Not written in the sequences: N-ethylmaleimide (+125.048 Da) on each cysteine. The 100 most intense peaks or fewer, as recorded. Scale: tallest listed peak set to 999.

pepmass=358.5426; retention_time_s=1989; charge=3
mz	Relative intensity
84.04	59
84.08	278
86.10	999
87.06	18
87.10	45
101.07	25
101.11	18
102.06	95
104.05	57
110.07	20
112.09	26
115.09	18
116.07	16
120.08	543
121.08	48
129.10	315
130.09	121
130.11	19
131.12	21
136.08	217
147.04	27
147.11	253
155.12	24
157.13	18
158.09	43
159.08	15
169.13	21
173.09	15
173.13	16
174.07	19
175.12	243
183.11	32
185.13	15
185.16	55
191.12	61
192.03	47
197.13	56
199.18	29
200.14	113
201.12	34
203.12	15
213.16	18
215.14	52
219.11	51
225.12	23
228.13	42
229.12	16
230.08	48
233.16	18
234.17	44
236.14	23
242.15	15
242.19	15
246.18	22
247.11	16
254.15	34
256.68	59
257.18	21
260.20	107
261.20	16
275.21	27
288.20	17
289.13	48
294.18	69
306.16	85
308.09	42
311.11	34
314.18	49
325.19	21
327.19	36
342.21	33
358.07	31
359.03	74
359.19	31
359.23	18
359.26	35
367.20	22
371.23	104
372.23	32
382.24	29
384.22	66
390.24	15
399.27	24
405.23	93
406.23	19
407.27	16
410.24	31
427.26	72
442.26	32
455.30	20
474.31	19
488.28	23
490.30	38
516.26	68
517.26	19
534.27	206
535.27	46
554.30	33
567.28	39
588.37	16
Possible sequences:
1) AKNLIEVMR (99%)
Modifications: none
Molecular formula: C46H84N14O13S
Error: -0.3 ppm
Intensity explained: 44%
Cleavages seen: 7 of 8
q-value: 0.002
Organism: Rattus norvegicus
Order not shown by the fragments: A1-K2
Fragment assignments: immonium L/I at 86.10, immonium K-NH3 at 84.08, y1+ at 175.12, y4+ at 534.27, b2+ at 200.14, immonium E at 102.06, y3+ at 405.23, y2+ at 306.16, b4+ at 427.26, y4-H2O+ at 516.26, immonium E-H2O at 84.04, immonium M at 104.05, b3+ at 314.18, y2-NH3+ at 289.13, y4+ isotope at 535.27, immonium L/I isotope at 87.10, y1-NH3+ at 158.09, y6+++ at 254.15, b2-NH3+ at 183.11, b4-NH3+ at 410.24, immonium R-NH3 at 112.09, a4+ at 399.27, y3+ isotope at 406.23, y4-H2O+ isotope at 517.26, immonium K at 101.11, immonium N at 87.06, y3++ at 203.12

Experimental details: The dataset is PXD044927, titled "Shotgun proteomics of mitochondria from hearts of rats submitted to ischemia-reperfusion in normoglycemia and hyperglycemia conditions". The analysed material came from Rattus norvegicus. Conditions of this sample: material: cardiac mitochondria; treatment: ex vivo ischemia-reperfusion; medium: hyperglycemic Krebs-Henseleit buffer. For digestion, trypsin was used. The instrument used was Q Exactive HF.